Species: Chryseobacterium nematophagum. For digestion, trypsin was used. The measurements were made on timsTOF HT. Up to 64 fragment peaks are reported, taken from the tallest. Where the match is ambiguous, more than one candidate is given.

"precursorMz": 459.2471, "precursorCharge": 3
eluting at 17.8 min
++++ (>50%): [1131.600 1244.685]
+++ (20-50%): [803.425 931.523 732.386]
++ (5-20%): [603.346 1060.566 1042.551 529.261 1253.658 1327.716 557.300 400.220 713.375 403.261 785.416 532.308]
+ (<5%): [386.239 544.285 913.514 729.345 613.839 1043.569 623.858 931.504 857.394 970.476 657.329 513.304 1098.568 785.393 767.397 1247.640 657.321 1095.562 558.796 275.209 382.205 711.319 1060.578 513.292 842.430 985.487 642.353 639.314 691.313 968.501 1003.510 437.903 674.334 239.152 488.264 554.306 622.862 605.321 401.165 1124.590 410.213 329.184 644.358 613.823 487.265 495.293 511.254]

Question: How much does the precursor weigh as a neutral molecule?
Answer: 1374.719 Da, obtained as 3 × (m/z − 1.00728).

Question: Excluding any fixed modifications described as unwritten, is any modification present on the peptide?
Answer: No modification to report.

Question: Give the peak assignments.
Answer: 275.209: y2, 403.261: y3, 532.308: y4, 603.346: y5, 732.386: y6, 803.425: y7, 931.523: y8, 1060.566: y9, 1131.600: y10, 1244.685: y11, 386.239: y3-NH3, 785.416: y7-H2O, 913.514: y8-H2O, 1042.551: y9-H2O, 557.300: y10-H2O²⁺, 613.839: y11-H2O²⁺, 329.184: internal AEK, 400.220: internal AEKA, 401.165: internal AEAE

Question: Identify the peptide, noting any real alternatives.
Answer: MLAEKAEAEQKK
Confidence: firm

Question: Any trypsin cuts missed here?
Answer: 2; cleavage was missed after K5 and K11.

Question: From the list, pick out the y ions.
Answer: y2, y3, y4, y5, y6, y7, y8, y9, y10 and y11.

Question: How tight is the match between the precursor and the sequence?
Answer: Theoretical m/z = 459.2465, thus error = +1.3 ppm.

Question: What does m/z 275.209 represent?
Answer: At m/z 275.209 the ion is y2, which denotes the last 2 residues (KK), charge 1+.